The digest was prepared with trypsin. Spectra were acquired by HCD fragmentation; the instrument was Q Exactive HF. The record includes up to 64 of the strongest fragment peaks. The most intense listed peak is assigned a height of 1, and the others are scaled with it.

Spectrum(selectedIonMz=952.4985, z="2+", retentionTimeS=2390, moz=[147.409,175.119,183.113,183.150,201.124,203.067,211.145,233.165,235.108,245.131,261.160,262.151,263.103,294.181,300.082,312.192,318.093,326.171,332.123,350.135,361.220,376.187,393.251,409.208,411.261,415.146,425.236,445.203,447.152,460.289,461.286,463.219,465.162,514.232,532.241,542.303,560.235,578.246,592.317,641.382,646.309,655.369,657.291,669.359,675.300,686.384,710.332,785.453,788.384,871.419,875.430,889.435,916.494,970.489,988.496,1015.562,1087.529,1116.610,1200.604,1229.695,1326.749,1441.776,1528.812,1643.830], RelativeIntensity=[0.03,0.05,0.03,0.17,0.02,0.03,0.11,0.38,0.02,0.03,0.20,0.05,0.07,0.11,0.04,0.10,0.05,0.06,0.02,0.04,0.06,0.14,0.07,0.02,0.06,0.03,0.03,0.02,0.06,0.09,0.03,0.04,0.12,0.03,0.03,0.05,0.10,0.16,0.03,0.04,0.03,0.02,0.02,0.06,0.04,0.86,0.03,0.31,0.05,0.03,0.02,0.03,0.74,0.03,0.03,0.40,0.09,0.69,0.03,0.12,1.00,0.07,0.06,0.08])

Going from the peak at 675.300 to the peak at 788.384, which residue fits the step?
The match is leucine or isoleucine (L/I): gap 113.084, residue mass 113.084.

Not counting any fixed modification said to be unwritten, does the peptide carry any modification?
No, none.

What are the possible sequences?
* LFDSDPITVMVPEVVSR, probability 99%

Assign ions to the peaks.
1326.749 y12, 686.384 y6, 916.494 y8, 1116.610 y10, 1015.562 y9, 233.165 a2, 785.453 y7, 261.160 b2, 183.150 int(PI-CO), 578.246 b5, 376.187 b3, 465.162 int(FDSD), 1229.695 y11, 211.145 int(PI), 294.181 int(PIT-H2O), 312.192 int(PIT), 560.235 b5-H2O, 460.289 y4, 1643.830 y15, 1441.776 y13, 263.103 int(FD), 411.261 int(PITV), 669.359 y6-NH3, 1528.812 y14, 326.171 int(DPI), 361.220 y3, 788.384 b7, 542.303 int(PITVM), 318.093 int(DSD), 175.119 y1, 262.151 y2, 675.300 b6, 300.082 int(DSD-H2O), 350.135 int(FDS), 463.219 b4, 871.419 b8-H2O, 1200.604 b11-H2O, 970.489 b9-H2O, 183.113 int(TV-H2O), 889.435 b8, 203.067 int(DS), 415.146 int(DSDP), 988.496 b9, 201.124 int(TV), 655.369 y12-NH3^2, 332.123 int(FDS-H2O), 235.108 int(FD-CO), 657.291 b6-H2O

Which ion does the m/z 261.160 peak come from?
m/z 261.160: b2, the first 2 residues (LF), charge 1+.